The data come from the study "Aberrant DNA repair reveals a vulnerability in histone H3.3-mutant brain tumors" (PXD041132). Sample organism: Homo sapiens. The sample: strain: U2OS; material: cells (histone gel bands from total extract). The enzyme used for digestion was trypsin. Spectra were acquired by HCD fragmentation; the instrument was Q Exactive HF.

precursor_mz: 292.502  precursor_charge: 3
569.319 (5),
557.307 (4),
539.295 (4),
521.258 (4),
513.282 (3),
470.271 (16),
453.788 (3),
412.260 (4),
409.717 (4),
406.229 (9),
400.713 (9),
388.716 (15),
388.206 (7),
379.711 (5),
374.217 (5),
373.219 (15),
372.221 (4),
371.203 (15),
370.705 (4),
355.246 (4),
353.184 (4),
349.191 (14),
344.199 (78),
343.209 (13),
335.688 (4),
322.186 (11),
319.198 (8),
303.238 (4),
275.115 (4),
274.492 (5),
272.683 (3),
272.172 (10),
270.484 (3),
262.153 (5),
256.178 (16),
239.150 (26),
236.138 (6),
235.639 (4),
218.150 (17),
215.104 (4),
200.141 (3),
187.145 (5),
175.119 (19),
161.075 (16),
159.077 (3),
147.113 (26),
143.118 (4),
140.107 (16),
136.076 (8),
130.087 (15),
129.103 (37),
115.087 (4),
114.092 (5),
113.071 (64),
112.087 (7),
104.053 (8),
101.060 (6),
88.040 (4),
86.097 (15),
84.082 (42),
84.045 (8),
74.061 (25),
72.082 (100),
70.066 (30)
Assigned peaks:
  147.113 y1 +K
  74.061 y1++
  218.150 y2 +A
  319.198 y3 +T
  406.229 y4 +S
  521.258 y5 +D
  388.716 y7++ +RV
  256.178 b2 +VR
  355.246 b3 +V
  470.271 b4 +D
  235.639 b4++
  557.307 b5 +S
  129.103 y1-H2O
  130.087 y1-NH3
  200.141 y2-H2O
  379.711 y7-H2O++
  239.150 b2-NH3
  539.295 b5-H2O
  371.203 internal RVD
  72.082 imm. V
  84.082 imm. K-NH3
  88.040 imm. D
  112.087 imm. R-NH3
Candidates, best first:
- VRVDSTAK, firm, 99%
Modified residues: none | Molecular formula: C36H66N12O13 | Calculated mass: 874.4872 Da | Intensity explained: 48% | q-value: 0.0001 | From protein: T-complex protein 1 subunit beta (CCT2, P78371) | Measured neutral mass: 874.484 Da | Order not fixed by the main ion series: none